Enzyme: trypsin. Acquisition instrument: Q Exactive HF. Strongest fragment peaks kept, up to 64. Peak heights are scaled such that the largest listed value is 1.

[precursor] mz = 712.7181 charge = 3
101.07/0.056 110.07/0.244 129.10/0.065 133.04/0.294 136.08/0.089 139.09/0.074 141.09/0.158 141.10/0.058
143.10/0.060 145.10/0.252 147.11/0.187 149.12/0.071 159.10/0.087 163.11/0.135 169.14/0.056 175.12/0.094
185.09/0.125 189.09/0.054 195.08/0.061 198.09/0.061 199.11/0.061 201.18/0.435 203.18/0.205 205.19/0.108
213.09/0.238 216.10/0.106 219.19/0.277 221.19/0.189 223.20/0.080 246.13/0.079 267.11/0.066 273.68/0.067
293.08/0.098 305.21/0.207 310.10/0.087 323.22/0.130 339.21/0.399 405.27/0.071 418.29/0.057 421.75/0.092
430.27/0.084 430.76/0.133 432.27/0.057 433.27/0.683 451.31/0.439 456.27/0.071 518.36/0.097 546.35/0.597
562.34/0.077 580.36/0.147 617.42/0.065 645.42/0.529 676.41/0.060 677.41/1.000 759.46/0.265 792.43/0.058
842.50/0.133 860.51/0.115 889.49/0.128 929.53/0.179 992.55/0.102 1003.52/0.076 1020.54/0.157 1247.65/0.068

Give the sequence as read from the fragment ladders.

Charge 3+ and m/z 712.7181 put the neutral mass of the precursor at 2135.132 Da.

y-ion series, C-terminus onward, starting at 19.018 (water plus a proton):
y1 451.31: +432.29 = K(+304.21)
y2 580.36: +129.05 = E
y3 677.41: +97.05 = P
y4 792.43: +115.02 = D
y5 889.49: +97.06 = P
y6 1003.52: +114.03 = N
Step from the last y ion to MH+: 1132.62 = an open gap

The b series is read from the N-terminus and starts from a proton (1.007):
b1 433.27: +432.26 = Q with the terminal +304.21
b2 546.35: +113.08 = L/I
b3 645.42: +99.07 = V
b4 759.46: +114.04 = N
b5 860.51: +101.05 = T
b6 1020.54: +160.03 = C(+57.02)

From b 1020.54, y 1003.52 and the neutral mass: 113.09 = L/I

The spectrum is assigned to [iTRAQ8plex]-QLVNTC[Carbamidomethyl]INPDPEK[iTRAQ8plex], calculated mass 2135.151 Da. The masses do not tell L from I, so that choice is not read from the ladders.

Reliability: 0.99
Peak annotations: 101.07 -> imm(Q), 133.04 -> imm(C(cam)), 185.09 -> int PD-CO, 198.09 -> int NT-H2O, 213.09 -> int PD, 216.10 -> int NT, 305.21 -> cleaved tag, 339.21 -> y3++, 405.27 -> a1, 433.27 -> b1, 451.31 -> y1, 518.36 -> a2, 546.35 -> b2, 562.34 -> y2-H2O, 580.36 -> y2, 617.42 -> a3, 645.42 -> b3, 677.41 -> y3, 759.46 -> b4, 792.43 -> y4, 842.50 -> b5-H2O, 860.51 -> b5, 889.49 -> y5, 992.55 -> a6, 1003.52 -> y6, 1020.54 -> b6